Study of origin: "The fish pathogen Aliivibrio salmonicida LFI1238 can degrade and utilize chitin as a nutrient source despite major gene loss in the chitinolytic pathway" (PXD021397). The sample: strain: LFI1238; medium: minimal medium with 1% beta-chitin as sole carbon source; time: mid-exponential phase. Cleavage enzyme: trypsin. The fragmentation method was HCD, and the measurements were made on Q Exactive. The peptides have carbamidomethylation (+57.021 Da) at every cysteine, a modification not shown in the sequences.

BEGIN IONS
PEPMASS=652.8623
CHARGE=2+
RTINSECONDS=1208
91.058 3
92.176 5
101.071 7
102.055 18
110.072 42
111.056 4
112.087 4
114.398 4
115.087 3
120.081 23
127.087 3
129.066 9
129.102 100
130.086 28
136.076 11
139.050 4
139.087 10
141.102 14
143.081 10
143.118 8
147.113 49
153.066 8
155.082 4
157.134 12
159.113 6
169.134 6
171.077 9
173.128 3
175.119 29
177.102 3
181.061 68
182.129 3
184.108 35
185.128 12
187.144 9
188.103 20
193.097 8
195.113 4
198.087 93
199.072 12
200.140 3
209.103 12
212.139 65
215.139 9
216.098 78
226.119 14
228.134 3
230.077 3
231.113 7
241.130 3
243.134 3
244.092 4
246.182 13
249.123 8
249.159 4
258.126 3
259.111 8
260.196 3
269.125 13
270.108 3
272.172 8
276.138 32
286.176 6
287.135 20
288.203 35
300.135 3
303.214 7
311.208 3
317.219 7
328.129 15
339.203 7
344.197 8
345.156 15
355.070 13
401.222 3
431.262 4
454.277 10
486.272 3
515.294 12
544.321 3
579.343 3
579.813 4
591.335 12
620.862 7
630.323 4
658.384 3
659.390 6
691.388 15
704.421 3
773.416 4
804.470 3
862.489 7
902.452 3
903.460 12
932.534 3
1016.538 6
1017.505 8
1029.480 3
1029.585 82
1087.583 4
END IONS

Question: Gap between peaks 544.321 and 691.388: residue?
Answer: The observed gap, 147.067, agrees with the residue mass of phenylalanine (F), 147.068.

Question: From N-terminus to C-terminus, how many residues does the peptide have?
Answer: It contains 12 residues.

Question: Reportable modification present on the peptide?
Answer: Modified: yes (oxidation on M1).

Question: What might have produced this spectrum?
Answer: M(ox)KPGAIFINAAR [99%]

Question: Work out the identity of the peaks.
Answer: y10 = 1029.585, b2-CH4SO = 212.139, b2 = 276.138, y1 = 175.119, immonium F = 120.081, y6 = 691.388, y10^2+ = 515.294, b2-NH3 = 259.111, p-CH4SO^2+ = 620.862, immonium R-NH3 = 112.087, y7 = 804.470, b2-H2O = 258.126, y11^2+ = 579.343, y9 = 932.534, y5 = 544.321
Probable second peptide in the scan: NTAIEDGGIGQVK [z=2] - y1 = 147.113, b2 = 216.098, y2 = 246.182, b3 = 287.135, y4 = 431.262, y7 = 658.384, y8 = 773.416, y9 = 902.452